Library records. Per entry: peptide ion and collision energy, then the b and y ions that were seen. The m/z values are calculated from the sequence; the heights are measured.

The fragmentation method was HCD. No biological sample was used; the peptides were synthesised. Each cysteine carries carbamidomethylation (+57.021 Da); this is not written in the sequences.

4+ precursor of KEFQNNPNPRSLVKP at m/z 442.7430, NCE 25
116.071 ... 3601 "y1"
244.166 ... 1600 "y2"
258.145 ... 1899 "b2"
267.140 ... 200 "b4^2"
272.179 ... 700 "y5^2"
324.161 ... 200 "b5^2"
336.538 ... 5000 "y9^3"
343.234 ... 10000 "y3"
374.552 ... 200 "y10^3"
381.182 ... 500 "b6^2"
398.756 ... 2000 "y7^2"
405.213 ... 800 "b3"
455.777 ... 1200 "y8^2"
456.318 ... 5400 "y4"
504.303 ... 10000 "y9^2"
533.272 ... 1000 "b4"
543.350 ... 3701 "y5"
561.325 ... 700 "y10^2"
647.315 ... 1300 "b5"
699.451 ... 400 "y6"
761.358 ... 600 "b6"
796.504 ... 300 "y7"
910.547 ... 100 "y8"

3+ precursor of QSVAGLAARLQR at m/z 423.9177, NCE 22
216.098 ... 300 "b2"
315.166 ... 100 "b3"
322.204 ... 300 "y5^2"
357.722 ... 1400 "y6^2"
414.264 ... 1100 "y7^2"
442.775 ... 9702 "y8^2"
478.293 ... 10000 "y9^2"
527.828 ... 3101 "y10^2"
571.344 ... 1700 "y11^2"

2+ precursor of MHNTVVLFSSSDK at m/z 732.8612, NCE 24
147.113 ... 328 "y1"
262.140 ... 164 "y2"
269.107 ... 9346 "b2"
349.172 ... 328 "y3"
383.150 ... 1803 "b3"
436.204 ... 492 "y4"
484.197 ... 1147 "b4"
523.236 ... 1147 "y5"
583.266 ... 2131 "b5"
667.341 ... 6230 "y12^2"
670.304 ... 1476 "y6"
682.334 ... 1476 "b6"
783.388 ... 1803 "y7"
795.418 ... 984 "b7"
882.457 ... 4099 "y8"
942.487 ... 656 "b8"
981.525 ... 2131 "y9"
1029.519 ... 328 "b9"
1082.573 ... 2622 "y10"
1196.616 ... 10000 "y11"
1318.610 ... 328 "b12"
1333.675 ... 328 "y12"

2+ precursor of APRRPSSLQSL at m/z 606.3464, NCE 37
132.102 ... 6001 "y1"
219.134 ... 7998 "y2"
376.712 ... 2000 "b7^2"
433.254 ... 6001 "b8^2"
481.299 ... 3999 "b4"
497.283 ... 10000 "b9^2"
540.799 ... 6001 "b10^2"
570.828 ... 2000 "y10^2"
731.393 ... 3999 "y7"
887.495 ... 3999 "y8"

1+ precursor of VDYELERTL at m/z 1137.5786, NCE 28
378.166 ... 100 "b3"
389.251 ... 1000 "y3"
507.209 ... 500 "b4"
518.293 ... 200 "y4"
620.293 ... 300 "b5"
631.377 ... 900 "y5"
749.335 ... 200 "b6"
905.436 ... 1000 "b7"
923.483 ... 10000 "y7"
1006.484 ... 400 "b8"